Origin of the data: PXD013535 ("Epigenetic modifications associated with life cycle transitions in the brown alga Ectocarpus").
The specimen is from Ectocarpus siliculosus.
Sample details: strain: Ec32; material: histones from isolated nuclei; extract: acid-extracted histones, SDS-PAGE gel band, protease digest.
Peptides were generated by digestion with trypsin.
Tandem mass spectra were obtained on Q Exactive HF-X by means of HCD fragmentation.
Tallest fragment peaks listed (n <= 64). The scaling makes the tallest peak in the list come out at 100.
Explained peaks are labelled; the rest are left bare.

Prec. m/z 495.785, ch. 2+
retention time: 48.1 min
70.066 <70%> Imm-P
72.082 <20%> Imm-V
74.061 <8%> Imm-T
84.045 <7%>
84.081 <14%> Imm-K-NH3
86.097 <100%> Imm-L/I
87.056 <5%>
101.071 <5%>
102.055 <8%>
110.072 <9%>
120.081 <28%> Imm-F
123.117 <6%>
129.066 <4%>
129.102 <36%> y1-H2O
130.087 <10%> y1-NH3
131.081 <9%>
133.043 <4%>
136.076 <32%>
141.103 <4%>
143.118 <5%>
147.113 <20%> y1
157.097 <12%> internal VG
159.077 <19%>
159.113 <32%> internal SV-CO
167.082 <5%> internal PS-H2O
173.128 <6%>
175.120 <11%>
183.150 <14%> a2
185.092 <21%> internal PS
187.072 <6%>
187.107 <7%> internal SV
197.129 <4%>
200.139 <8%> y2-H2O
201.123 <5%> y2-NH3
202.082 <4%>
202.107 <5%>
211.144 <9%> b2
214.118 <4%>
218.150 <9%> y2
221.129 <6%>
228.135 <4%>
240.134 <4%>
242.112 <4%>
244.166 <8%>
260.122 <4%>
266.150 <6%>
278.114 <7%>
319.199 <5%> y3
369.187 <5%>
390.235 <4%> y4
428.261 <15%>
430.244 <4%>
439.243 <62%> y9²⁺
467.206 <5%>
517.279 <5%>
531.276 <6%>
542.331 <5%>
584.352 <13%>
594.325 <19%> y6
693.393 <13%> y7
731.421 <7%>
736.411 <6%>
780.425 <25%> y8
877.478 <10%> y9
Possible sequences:
#1 IPSVGFATAK, 99%
Backbone bonds with an ion: 8 of 9
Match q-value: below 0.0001
From protein: Binding (Esi_0064_0015, D8LR87)
Protein's organism: Ectocarpus siliculosus
Measured neutral mass: 989.555 Da
Residues the ladder does not order: G5-F6